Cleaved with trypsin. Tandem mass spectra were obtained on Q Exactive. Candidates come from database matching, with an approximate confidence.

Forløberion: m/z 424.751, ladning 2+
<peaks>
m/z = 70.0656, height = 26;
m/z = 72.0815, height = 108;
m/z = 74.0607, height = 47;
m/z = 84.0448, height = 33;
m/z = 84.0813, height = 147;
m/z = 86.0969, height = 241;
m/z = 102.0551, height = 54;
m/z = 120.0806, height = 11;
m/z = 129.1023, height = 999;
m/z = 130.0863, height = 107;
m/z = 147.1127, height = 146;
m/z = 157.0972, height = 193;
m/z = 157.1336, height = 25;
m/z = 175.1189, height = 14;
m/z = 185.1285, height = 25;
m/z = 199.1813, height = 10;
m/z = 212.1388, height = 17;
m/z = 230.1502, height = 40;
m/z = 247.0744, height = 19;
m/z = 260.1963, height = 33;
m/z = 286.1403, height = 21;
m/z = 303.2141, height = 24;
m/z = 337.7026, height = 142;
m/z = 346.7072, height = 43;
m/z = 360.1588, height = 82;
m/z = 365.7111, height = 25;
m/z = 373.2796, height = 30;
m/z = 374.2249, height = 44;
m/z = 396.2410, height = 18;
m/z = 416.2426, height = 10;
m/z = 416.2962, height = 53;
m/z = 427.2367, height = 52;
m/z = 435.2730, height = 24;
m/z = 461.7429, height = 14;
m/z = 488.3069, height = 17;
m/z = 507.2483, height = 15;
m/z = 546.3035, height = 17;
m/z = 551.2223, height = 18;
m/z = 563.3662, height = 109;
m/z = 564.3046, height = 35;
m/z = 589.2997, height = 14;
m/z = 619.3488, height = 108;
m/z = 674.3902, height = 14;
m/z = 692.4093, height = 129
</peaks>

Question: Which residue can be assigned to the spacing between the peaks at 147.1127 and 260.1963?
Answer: The match is leucine or isoleucine (L/I): gap 113.0836, residue mass 113.0841.

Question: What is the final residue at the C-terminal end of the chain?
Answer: Lysine (K).

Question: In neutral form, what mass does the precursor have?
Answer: Take the m/z, subtract 1.00728, multiply what remains by 2, and you get 847.487 Da.

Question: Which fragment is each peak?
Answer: [(74.0607, "a_1"), (84.0813, "Imm-K-NH3"), (86.0969, "Imm-L/I"), (129.1023, "y_1-H2O"), (130.0863, "y_1-NH3"), (147.1127, "y_1"), (212.1388, "b_2-H2O"), (230.1502, "b_2"), (260.1963, "y_2"), (360.1588, "internal MDL"), (365.7111, "y_6-NH3++"), (373.2796, "y_3"), (374.2249, "y_6++"), (488.3069, "y_4"), (589.2997, "b_5"), (619.3488, "y_5")]

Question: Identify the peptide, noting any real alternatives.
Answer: TKMDLIK
Certainty: 99%

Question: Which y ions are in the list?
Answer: y1, y2, y3, y4, y5 and y6.

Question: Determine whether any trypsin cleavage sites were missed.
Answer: Uncut after K2; total 1.